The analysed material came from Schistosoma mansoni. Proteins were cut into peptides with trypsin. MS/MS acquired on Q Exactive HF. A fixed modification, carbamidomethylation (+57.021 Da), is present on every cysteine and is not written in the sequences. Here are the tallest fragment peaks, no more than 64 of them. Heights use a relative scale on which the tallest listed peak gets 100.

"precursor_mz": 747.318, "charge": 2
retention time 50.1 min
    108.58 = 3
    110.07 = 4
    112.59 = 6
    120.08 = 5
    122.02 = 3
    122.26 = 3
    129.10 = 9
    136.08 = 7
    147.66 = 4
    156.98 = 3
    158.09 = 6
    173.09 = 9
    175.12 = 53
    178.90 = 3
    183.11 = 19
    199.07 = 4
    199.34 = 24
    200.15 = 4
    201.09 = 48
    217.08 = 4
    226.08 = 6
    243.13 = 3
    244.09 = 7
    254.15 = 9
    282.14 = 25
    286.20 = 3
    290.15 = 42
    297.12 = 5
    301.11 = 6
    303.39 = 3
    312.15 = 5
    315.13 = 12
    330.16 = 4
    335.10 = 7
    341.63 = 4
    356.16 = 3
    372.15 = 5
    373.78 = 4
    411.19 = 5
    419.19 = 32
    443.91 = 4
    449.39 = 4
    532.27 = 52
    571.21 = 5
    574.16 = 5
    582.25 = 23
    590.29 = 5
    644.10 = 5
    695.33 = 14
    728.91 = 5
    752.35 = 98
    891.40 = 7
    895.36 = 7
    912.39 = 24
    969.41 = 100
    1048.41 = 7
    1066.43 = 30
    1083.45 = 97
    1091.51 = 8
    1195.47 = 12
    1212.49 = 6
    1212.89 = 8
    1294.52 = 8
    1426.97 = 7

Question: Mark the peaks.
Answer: y1+ +R at 175.12 | y2+ +D at 290.15 | y3+ +E at 419.19 | y4+ +L at 532.27 | y5+ +Y at 695.33 | y6+ +G at 752.35 | y7+ +C at 912.39 | y8+ +G at 969.41 | y9+ +N at 1083.45 | y10+ +E at 1212.49 | b3+ +[Gln->pyro-Glu]-QVA at 282.14 | b4+ +E at 411.19 | b6+ +NG at 582.25 | y1-NH3+ at 158.09 | y7-NH3+ at 895.36 | y9-NH3+ at 1066.43 | y10-NH3+ at 1195.47 | a2+ at 183.11 | a3+ at 254.15 | int(AE-CO) at 173.09 | int(AE) at 201.09 | int(EN-H2O) at 226.08 | int(LE) at 243.13 | int(EN) at 244.09 | int(AEN-H2O) at 297.12 | int(ENG) at 301.11 | int(AEN) at 315.13 | int(AENG) at 372.15 | immonium Y at 136.08

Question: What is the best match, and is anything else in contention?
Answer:
1. [Gln->pyro-Glu]-QVAENGCGYLEDR - firm

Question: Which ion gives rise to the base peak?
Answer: At m/z 969.41 the ion is y8+, which denotes the last 8 residues (GCGYLEDR), charge 1+.

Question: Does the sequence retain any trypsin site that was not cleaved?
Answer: No, none.

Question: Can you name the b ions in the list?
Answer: b3, b4 and b6.